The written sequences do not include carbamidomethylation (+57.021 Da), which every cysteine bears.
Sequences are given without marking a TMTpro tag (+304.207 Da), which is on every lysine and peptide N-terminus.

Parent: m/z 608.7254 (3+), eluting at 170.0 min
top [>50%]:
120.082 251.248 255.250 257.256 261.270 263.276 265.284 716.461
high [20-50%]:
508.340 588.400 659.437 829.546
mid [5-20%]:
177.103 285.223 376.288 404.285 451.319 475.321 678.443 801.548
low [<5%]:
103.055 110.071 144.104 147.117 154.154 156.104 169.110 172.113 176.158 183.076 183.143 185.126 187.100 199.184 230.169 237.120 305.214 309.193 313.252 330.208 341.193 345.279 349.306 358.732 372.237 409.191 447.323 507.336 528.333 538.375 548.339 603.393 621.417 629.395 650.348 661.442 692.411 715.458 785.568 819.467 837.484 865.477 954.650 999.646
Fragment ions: {"120.082": "imm F", "305.214": "cleaved tag", "376.288": "a1", "404.285": "b1", "447.323": "a2", "451.319": "y1", "475.321": "b2", "508.340": "y2", "588.400": "b3", "621.417": "y3", "659.437": "b4", "678.443": "y4", "716.461": "b5", "801.548": "a6", "829.546": "b6", "999.646": "b8"}
ID: VALAGLLGFGLGK (99%)
Formula: C74[13C]14H148N16[15N]4O20; Calculated mass: 1823.1530 Da; Matched intensity: 40%; Cleavages seen: 11 of 12; Protein match: OCIA domain containing 2 (Ociad2, G3IEB3); Organism: Cricetulus griseus

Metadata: The sample was obtained from Cricetulus griseus. Peptides were produced with trypsin as the protease. Data were collected on timsTOF Pro.